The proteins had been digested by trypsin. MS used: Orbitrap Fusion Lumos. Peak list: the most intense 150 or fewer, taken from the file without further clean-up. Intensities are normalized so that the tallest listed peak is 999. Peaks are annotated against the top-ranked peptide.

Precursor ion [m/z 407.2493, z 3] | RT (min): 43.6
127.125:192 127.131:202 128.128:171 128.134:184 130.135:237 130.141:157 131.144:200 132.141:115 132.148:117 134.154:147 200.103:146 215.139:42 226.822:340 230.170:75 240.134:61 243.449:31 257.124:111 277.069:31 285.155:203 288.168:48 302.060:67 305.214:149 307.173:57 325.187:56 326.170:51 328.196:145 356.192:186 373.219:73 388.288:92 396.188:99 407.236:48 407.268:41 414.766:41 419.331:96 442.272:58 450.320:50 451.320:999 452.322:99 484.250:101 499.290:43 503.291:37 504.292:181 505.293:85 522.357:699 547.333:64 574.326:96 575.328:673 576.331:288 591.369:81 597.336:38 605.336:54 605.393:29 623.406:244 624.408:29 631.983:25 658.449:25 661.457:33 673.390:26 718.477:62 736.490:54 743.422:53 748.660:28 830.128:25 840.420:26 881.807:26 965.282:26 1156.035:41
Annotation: 451.320: y1, 522.357: y2, 623.406: y3, 130.135: reporter, 285.155: int. QGV, 127.131: reporter, 131.144: reporter, 127.125: reporter, 356.192: b4, 128.134: reporter, 128.128: reporter, 130.141: reporter, 305.214: whole tag, 134.154: reporter, 200.103: b2, 328.196: a4, 132.148: reporter, 132.141: reporter, 257.124: b3, 484.250: b5, 452.322: y1 iso1, 718.477: y4-18, 736.490: y4, 215.139: int. LT, 597.336: b6, 624.408: y3 iso1, 605.393: y3-18
Possible peptides:
1. AQGVQLTAK[+304.2071] (0.99)
Mods: a TMTpro tag on K9; Explained intensity: 60%; Cleavages seen: 7 of 8